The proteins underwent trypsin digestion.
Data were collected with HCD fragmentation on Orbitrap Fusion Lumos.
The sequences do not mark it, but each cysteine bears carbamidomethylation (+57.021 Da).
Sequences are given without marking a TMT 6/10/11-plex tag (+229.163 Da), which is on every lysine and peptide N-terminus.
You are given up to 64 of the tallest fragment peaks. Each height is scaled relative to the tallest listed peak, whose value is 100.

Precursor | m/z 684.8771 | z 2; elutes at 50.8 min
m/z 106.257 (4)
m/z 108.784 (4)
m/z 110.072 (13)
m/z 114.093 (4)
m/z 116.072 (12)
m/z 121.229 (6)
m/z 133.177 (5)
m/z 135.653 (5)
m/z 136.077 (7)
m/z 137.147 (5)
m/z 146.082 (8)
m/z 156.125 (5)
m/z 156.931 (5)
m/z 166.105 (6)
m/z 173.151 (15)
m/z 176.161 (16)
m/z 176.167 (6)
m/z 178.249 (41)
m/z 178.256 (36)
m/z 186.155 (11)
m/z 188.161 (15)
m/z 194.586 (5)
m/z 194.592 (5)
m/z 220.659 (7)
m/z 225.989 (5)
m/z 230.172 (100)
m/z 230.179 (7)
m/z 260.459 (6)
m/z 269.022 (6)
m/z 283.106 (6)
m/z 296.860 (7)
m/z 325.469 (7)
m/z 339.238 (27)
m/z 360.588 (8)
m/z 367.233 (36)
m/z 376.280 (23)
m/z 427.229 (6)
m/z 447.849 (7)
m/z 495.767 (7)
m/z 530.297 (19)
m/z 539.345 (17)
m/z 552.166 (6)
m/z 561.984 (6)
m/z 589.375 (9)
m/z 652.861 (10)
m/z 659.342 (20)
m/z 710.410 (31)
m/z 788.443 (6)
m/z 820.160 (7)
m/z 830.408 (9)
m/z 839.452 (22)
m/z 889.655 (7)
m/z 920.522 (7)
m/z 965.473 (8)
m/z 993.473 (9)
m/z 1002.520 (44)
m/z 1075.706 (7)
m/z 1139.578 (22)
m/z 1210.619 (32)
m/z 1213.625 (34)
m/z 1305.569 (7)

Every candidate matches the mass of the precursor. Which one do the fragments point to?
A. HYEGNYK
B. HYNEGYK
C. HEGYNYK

A. Ion types: b and y; matched: 10 for A, 8 for B and 6 for C.

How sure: 0.98
What each peak is: H immonium = 110.072; Y immonium = 136.077; tag ion = 230.172; a1 = 339.238; b1 = 367.233; y1 = 376.280; b2 = 530.297; y2 = 539.345; b3 = 659.342; y4 = 710.410; b5 = 830.408; y5 = 839.452; a6 = 965.473; b6 = 993.473; y6 = 1002.520